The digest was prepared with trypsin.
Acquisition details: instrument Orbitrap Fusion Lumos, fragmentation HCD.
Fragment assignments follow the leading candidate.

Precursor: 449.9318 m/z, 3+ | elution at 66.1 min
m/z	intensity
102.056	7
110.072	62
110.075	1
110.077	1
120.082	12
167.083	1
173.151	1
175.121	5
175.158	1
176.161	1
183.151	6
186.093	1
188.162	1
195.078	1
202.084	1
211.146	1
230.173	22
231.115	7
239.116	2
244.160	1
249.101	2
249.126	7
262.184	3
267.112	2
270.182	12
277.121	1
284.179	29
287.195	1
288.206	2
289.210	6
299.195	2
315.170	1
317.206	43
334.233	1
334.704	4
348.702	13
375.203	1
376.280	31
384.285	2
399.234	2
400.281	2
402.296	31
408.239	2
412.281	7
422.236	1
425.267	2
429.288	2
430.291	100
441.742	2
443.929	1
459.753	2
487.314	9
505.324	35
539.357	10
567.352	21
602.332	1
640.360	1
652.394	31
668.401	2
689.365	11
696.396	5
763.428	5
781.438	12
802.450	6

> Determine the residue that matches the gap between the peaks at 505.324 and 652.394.
The gap amounts to 147.070; the matching residue is phenylalanine (F) at residue mass 147.068.

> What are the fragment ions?
imm. E = 102.056, imm. H = 110.072, imm. F = 120.082, tag ion = 230.173, int(HE-28) = 239.116, y2-18^2 = 244.160, int(HE-18) = 249.101, int(EF-28) = 249.126, int(HE) = 267.112, int(EF) = 277.121, b3^2 = 284.179, a1 = 289.210, b1 = 317.206, b4^2 = 348.702, y1 = 376.280, a2 = 402.296, b2-18 = 412.281, b5^2 = 422.236, b2 = 430.291, parent-18^3 = 443.929, y5^2 = 459.753, y2-18 = 487.314, y2 = 505.324, a3 = 539.357, b3 = 567.352, y3 = 652.394, a4 = 668.401, b4 = 696.396, y4-18 = 763.428, y4 = 781.438

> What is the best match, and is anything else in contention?
[TMT6plex]-SIHEFEK[TMT6plex]
Certainty: 0.99

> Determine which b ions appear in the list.
b1, b2, b3, b4 and b5.

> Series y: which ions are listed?
y1, y2, y3, y4 and y5.

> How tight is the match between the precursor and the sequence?
theoretical_mz=449.9273; error=+10.1 ppm.

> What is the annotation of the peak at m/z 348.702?
m/z 348.702: b4^2, the first 4 residues (SIHE), charge 2+.